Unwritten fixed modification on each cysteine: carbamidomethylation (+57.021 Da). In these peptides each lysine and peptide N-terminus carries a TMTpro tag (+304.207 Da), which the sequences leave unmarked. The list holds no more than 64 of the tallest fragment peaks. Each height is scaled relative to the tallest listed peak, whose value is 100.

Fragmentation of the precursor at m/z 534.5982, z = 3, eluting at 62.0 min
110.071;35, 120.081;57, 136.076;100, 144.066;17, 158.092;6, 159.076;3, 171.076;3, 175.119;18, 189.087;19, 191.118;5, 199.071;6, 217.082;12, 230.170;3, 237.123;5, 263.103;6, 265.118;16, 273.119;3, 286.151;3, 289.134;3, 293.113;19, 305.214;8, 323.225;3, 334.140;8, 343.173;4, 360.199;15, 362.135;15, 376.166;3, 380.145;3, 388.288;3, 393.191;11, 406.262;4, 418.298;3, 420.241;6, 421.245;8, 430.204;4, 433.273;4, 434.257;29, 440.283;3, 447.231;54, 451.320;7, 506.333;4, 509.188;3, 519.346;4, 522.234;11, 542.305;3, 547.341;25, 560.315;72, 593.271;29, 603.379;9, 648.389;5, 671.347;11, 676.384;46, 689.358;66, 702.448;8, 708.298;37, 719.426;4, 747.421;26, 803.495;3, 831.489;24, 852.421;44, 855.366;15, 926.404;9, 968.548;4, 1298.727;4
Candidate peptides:
#1 EIEAFDAESMR - almost certain, 99%
Mods: only the fixed ones | Chemical formula: C62[13C]7H109N15[15N]2O24S | Bond coverage: 9 of 10 | Neutral mass: 1600.773 Da | Order taken from the database: S9-M10
What each peak is: 120.081 (immonium F); 676.384 (b3); 708.298 (y6); 434.257 (b1); 593.271 (y5); 747.421 (b4); 547.341 (b2); 175.119 (y1); 855.366 (y7); 522.234 (y4); 393.191 (y3); 926.404 (y8); 334.140 (int(AFD)); 305.214 (tag ion); 158.092 (y1-NH3); 648.389 (a3); 519.346 (a2); 719.426 (a4); 406.262 (a1); 289.134 (y2-NH3); 376.166 (y3-NH3)

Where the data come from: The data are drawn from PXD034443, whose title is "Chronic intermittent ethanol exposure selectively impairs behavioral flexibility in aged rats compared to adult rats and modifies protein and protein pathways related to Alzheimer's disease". Sampled organism(s): Rattus norvegicus. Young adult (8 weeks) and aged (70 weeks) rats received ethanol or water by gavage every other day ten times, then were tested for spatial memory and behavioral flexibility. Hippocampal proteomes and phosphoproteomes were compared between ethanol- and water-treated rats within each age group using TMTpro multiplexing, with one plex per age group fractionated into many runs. Conditions of this sample: material: hippocampus; time: aged (70 weeks old at start); tmt mix: ethanol gavage and water gavage rats; fraction: 10. The digestion used trypsin. Analysis was carried out on Q Exactive HF.